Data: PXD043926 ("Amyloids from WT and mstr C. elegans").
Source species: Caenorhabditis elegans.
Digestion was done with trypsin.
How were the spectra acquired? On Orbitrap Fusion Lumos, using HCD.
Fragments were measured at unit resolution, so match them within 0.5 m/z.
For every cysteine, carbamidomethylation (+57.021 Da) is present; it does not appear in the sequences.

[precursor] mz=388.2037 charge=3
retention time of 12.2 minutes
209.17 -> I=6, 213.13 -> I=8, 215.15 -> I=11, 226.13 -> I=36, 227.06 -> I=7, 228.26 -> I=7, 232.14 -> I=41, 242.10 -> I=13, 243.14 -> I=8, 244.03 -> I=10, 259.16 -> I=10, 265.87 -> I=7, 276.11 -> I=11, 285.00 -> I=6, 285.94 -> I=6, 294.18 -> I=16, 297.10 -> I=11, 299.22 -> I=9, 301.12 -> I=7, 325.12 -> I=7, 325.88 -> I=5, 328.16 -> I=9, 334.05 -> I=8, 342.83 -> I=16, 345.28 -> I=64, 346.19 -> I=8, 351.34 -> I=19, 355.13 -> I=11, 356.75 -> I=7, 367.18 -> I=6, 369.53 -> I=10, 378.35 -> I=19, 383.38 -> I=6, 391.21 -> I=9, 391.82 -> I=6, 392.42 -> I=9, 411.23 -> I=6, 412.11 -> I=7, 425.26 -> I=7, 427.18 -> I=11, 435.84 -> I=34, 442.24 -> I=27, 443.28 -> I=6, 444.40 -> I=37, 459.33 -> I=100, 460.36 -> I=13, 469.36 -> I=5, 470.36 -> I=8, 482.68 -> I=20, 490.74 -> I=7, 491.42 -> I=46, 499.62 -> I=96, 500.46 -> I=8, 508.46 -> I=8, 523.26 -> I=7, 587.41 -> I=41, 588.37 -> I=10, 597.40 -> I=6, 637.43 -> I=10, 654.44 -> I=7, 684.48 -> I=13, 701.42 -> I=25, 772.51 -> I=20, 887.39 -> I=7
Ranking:
1. FQDANKNLGR, probability 0.99
Mods: none
Molecular formula: C49H79N17O16
Theoretical neutral mass: 1161.5891 Da
Precursor mass error: +0.2 ppm
Explained intensity: 46%
Bonds covered: 8 of 9
Species: Caenorhabditis elegans
Precursor neutral mass: 1161.589 Da
Order taken from the database: G9-R10
Assigned peaks: y2-NH3 at 215.15, y2 at 232.14, b2-NH3 at 259.16, b2 at 276.11, y5²⁺ at 294.18, y3 at 345.28, y6²⁺ at 351.34, b3 at 391.21, y4-NH3 at 442.24, y4-NH3 M+1 at 443.28, y8²⁺ at 444.40, y4 at 459.33, y4 M+1 at 460.36, y9²⁺ at 508.46, y5 at 587.41, y5 M+1 at 588.37, y6 at 701.42, y7 at 772.51, y8 at 887.39